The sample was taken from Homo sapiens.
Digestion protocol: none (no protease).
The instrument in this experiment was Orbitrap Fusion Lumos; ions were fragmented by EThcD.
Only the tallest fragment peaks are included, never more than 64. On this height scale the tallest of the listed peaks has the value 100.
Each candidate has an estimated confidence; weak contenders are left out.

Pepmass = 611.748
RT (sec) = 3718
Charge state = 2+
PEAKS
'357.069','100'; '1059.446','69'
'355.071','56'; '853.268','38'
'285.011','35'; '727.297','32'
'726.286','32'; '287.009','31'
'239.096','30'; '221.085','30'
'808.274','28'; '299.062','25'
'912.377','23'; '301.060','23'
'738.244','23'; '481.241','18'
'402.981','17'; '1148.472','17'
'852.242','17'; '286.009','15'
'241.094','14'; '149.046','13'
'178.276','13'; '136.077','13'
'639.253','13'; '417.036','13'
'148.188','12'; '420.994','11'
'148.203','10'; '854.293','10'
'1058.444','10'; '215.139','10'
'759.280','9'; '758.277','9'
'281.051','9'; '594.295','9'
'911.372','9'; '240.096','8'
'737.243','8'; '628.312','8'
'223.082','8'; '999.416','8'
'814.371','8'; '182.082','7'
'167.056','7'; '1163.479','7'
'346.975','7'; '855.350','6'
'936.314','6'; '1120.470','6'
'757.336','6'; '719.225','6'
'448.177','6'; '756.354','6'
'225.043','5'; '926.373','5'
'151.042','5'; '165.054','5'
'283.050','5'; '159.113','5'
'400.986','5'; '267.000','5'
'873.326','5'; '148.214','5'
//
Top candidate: SVYNFEGEDY [probable]
Mods: none | Calculated mass: 1221.4826 Da | Explained intensity: 9% | Backbone bonds with an ion: 6 of 9 | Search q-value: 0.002 | Protein: SWI/SNF-related matrix-associated actin-dependent regulator of chromatin subfamily A member 5 (SMARCA5, O60264) | Residues: 710-719 | Precursor neutral mass: 1221.481 Da | Residues the ladder does not order: S1-Y3, E6-G7
Ion assignments: 136.077 [imm Y]; 159.113 [a2]; 182.082 [y1]; 481.241 [c4]; 628.312 [c5]; 759.280 [y6]; 814.371 [c7]; 873.326 [y7]; 926.373 [b8]; 1058.444 [c9]